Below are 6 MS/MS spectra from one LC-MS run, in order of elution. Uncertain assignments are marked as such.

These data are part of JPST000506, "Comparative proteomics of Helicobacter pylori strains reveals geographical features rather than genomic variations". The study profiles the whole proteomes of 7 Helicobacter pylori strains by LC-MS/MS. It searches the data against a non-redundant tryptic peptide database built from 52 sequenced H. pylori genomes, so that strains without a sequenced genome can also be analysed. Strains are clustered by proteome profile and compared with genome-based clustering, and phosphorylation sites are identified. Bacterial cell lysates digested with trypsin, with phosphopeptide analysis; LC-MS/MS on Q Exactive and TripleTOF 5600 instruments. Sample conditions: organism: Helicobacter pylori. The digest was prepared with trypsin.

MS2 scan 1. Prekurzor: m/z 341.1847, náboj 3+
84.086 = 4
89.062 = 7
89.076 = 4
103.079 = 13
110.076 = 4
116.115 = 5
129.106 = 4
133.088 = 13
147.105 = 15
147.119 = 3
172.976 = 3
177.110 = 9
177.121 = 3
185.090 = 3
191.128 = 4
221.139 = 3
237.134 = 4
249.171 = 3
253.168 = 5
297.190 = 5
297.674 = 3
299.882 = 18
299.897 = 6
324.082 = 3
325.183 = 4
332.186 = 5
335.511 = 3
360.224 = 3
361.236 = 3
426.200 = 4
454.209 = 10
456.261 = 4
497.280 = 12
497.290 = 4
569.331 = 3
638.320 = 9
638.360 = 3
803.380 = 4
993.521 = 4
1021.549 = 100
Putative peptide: not identified

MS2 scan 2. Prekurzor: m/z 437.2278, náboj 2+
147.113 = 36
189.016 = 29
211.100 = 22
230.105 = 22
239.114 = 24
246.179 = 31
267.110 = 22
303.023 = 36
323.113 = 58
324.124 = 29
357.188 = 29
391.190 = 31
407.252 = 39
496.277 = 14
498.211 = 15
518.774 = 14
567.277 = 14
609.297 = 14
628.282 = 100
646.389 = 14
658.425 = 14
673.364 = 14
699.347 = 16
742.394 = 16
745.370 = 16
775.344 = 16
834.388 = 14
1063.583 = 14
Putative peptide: unidentified

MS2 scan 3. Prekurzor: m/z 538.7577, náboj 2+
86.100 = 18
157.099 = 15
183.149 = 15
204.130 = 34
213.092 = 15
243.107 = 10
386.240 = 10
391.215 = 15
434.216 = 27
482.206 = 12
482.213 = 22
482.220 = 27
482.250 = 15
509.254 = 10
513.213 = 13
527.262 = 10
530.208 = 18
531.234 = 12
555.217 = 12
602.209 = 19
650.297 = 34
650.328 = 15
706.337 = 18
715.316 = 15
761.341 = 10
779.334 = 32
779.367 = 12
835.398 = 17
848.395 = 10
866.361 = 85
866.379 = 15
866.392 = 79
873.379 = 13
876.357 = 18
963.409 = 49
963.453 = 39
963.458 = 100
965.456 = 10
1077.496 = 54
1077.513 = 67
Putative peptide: IPSETDTEGK - high
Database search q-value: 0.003
Peak identities: {"963.409": "y9", "204.130": "y2", "650.297": "y6", "779.334": "y7", "434.216": "y4", "482.220": "y9++", "530.208": "int. PSETD", "183.149": "a2", "866.379": "y8", "873.379": "b8", "531.234": "y5-H2O", "761.341": "y7-H2O"}

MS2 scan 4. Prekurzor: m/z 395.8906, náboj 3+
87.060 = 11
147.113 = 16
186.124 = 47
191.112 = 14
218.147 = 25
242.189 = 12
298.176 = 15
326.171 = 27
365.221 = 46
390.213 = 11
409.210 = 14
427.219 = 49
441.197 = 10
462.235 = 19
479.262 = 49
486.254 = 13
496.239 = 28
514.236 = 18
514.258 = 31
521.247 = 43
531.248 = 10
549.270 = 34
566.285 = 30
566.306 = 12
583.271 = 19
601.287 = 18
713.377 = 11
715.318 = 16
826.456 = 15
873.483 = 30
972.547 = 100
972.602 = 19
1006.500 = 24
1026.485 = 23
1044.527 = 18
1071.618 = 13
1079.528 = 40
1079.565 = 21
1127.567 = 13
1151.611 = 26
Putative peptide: NVVERQEALK - low
Peak identities: {"972.547": "y8", "186.124": "a2", "873.483": "y7", "147.113": "y1", "1071.618": "y9", "242.189": "y2-H2O", "390.213": "parent-NH3+++"}

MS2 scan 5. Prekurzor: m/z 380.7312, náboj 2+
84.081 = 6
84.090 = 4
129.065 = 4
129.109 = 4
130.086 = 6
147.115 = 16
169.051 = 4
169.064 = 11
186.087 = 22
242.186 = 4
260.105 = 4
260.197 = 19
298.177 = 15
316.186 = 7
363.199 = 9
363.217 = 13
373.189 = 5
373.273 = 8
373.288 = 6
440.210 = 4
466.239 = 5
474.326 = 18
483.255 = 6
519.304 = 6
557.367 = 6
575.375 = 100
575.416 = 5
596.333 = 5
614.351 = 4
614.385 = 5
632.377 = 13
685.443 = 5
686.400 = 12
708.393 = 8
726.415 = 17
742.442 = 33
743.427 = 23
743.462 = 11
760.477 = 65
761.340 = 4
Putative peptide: GQTTLIK - high
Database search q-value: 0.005
Peak identities: {"575.375": "y5", "186.087": "b2", "260.197": "y2", "474.326": "y4", "147.115": "y1", "298.177": "int. TTL-H2O", "686.400": "y6-NH3", "169.064": "b2-NH3", "316.186": "int. TTL", "130.086": "y1-NH3", "373.288": "y3", "483.255": "b5-H2O", "557.367": "y5-H2O", "84.081": "immonium K-NH3", "596.333": "b6-H2O", "614.351": "b6", "242.186": "y2-H2O"}

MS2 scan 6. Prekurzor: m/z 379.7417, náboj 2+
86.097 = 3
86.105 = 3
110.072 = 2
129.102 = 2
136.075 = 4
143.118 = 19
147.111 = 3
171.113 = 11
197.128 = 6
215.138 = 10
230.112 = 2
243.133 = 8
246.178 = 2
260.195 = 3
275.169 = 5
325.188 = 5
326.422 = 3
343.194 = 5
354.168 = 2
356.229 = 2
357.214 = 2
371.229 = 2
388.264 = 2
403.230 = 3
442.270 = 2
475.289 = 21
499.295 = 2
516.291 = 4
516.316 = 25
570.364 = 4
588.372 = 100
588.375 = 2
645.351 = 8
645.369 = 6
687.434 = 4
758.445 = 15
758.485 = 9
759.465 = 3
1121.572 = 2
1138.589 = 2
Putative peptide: AVLTQVK - high
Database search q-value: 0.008
Peak identities: {"588.372": "y5", "475.289": "y4", "143.118": "a2", "171.113": "b2", "215.138": "int. LT", "197.128": "int. LT-H2O", "325.188": "int. LTQ-H2O", "343.194": "int. LTQ", "570.364": "y5-H2O", "687.434": "y6", "86.097": "immonium L/I", "147.111": "y1", "357.214": "y3-NH3", "246.178": "y2", "371.229": "parent-NH3++", "230.112": "int. TQ", "356.229": "y3-H2O", "129.102": "y1-H2O"}